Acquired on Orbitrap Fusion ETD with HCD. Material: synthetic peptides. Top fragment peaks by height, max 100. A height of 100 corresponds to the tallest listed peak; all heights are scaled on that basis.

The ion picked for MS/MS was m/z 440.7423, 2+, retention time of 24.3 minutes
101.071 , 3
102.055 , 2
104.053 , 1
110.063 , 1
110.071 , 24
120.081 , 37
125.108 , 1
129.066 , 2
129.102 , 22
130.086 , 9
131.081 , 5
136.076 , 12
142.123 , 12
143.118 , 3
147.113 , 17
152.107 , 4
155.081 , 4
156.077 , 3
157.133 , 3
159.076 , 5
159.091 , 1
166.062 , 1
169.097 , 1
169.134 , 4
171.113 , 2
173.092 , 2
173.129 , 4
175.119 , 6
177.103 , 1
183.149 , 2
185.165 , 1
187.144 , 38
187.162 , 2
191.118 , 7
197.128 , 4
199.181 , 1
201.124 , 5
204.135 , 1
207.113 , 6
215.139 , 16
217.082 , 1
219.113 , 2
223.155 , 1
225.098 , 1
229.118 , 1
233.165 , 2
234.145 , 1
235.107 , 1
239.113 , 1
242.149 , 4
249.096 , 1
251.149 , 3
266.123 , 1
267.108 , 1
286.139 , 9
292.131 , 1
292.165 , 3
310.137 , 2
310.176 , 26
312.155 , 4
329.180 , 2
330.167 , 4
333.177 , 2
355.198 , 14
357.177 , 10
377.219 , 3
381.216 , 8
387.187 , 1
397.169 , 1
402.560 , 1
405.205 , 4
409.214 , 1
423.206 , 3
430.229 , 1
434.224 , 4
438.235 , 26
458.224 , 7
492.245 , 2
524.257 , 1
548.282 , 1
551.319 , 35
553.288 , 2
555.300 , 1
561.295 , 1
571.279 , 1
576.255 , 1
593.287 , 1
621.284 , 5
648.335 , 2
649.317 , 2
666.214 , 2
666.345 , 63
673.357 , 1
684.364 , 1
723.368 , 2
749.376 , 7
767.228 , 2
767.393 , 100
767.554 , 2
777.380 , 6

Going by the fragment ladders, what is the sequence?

Neutral mass 879.470 Da (precursor m/z 440.7423, 2+).

The y ladder begins at 19.018 (water plus a proton) and is read from the C-terminus:
y1 147.113: +128.095 = K
y2 310.176: +163.063 = Y
y3 381.216: +71.040 = A
y4 438.235: +57.019 = G
y5 551.319: +113.084 = L/I
y6 666.345: +115.026 = D
y7 767.393: +101.048 = T
Spacing between the final y ion and MH+: 113.08 = L/I

From a start of one proton (1.007), the b ions read from the N-terminal end:
b2 215.139: +214.132 = possibly L/I + T (order not shown)
b3 330.167: +115.028 = D

We match the spectrum to ITDLGAYK, calculated mass 879.470 Da. Caveat: nothing in these steps tells L from I.

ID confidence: very strong
Interpreted peaks:
- 147.113: y1
- 310.176: y2
- 381.216: y3
- 438.235: y4
- 551.319: y5
- 666.345: y6
- 767.393: y7
- 215.139: b2
- 330.167: b3
- 129.102: y1-H2O
- 130.086: y1-NH3
- 292.165: y2-H2O
- 648.335: y6-H2O
- 649.317: y6-NH3
- 749.376: y7-H2O
- 197.128: b2-H2O
- 312.155: b3-H2O
- 187.144: a2
- 101.071: int. GA-CO
- 129.066: int. GA
- 143.118: int. LG-CO
- 171.113: int. LG
- 201.124: int. DL-CO
- 207.113: int. AY-CO
- 217.082: int. TD
- 229.118: int. DL
- 235.107: int. AY
- 242.149: int. LGA
- 286.139: int. DLG
- 292.131: int. GAY
- 357.177: int. DLGA
- 387.187: int. TDLG
- 136.076: imm(Y)